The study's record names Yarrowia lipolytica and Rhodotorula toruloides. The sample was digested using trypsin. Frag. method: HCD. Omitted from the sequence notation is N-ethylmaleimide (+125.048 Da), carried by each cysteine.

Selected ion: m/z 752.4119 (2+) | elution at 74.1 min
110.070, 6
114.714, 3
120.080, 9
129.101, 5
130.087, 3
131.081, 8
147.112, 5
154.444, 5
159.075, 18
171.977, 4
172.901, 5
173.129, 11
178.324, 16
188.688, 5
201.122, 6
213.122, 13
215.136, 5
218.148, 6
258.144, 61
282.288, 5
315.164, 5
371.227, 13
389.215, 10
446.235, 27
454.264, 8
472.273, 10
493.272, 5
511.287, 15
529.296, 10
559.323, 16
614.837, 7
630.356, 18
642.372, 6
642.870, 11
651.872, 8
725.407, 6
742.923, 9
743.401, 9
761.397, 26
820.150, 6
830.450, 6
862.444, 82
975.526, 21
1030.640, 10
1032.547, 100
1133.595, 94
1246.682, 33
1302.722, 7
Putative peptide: SAVLTGITMALGGNAK
P(correct): 0.99
Modified residues: none
Elemental formula: C64H114N18O21S
Mass error: -2.3 ppm
Share of listed intensity explained: 82%
Fragment matches:
m/z 147.112: y1+
m/z 218.148: y2+
m/z 389.215: y4+
m/z 446.235: y5+
m/z 559.323: y6+
m/z 630.356: y7+
m/z 761.397: y8+
m/z 862.444: y9+
m/z 975.526: y10+
m/z 1032.547: y11+
m/z 1133.595: y12+
m/z 1246.682: y13+
m/z 159.075: b2+
m/z 258.144: b3+
m/z 371.227: b4+
m/z 472.273: b5+
m/z 529.296: b6+
m/z 642.372: b7+
m/z 129.101: y1-H2O+
m/z 130.087: y1-NH3+
m/z 201.122: y2-NH3+
m/z 315.164: y3-NH3+
m/z 614.837: y13-H2O++
m/z 454.264: b5-H2O+
m/z 511.287: b6-H2O+
m/z 725.407: b8-H2O+
m/z 131.081: a2+
m/z 743.401: parent-H2O++
m/z 215.136: internal LT